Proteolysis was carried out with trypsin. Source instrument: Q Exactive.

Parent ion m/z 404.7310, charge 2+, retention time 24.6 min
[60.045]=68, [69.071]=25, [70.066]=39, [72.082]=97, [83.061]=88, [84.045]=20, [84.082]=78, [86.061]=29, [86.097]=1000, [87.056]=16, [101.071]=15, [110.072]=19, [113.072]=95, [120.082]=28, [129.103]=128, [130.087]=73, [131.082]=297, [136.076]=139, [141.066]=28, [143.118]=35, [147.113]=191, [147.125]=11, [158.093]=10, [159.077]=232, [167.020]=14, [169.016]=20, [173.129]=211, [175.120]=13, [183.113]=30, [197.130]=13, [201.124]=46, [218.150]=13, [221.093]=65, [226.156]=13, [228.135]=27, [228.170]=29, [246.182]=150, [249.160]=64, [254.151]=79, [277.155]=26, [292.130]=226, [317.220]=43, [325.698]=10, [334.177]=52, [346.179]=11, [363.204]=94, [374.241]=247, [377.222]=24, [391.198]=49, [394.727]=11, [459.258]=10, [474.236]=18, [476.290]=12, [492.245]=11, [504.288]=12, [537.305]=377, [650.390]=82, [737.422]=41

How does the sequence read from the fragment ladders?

The precursor ion (m/z 404.7310, charge 2+) has a neutral mass of 807.447 Da.

y ions read from the C-terminal end; the starting point is water plus a proton (19.018):
y1 147.113: +128.095 = K
y2 246.182: +99.069 = V
y3 317.220: +71.038 = A
y4 374.241: +57.021 = G
y5 537.305: +163.064 = Y
y6 650.390: +113.085 = L/I
y7 737.422: +87.032 = S
Step from the last y ion to MH+: 71.03 = A

From a start of one proton (1.007), the b ions read from the N-terminal end:
b2 159.077: +158.070 = a gap that may be A + S, or G + T (this step gives no order)
b? 492.245: +333.168 = residues not identified by this step
Final b -> MH+ less water: 298.20 = residues not identified by this step

The peptide comes out as ASIYGAVK, calculated mass 807.449 Da. Caveat: nothing in these steps tells L from I.

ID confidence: 0.99
Peak assignments:
147.113  y_1
246.182  y_2
317.220  y_3
374.241  y_4
537.305  y_5
650.390  y_6
325.698  y_6^2+
737.422  y_7
159.077  b_2
492.245  b_5
129.103  y_1-18
130.087  y_1-17
228.170  y_2-18
141.066  b_2-18
254.151  b_3-18
474.236  b_5-18
131.082  a_2
173.129  internal-SI-28
183.113  internal-SI-18
201.124  internal-SI
221.093  internal-YG
228.135  internal-GAV
249.160  internal-IY-28
277.155  internal-IY
292.130  internal-YGA
334.177  internal-IYG
391.198  internal-YGAV
60.045  immonium S
72.082  immonium V
84.082  immonium K-17
86.097  immonium L/I
136.076  immonium Y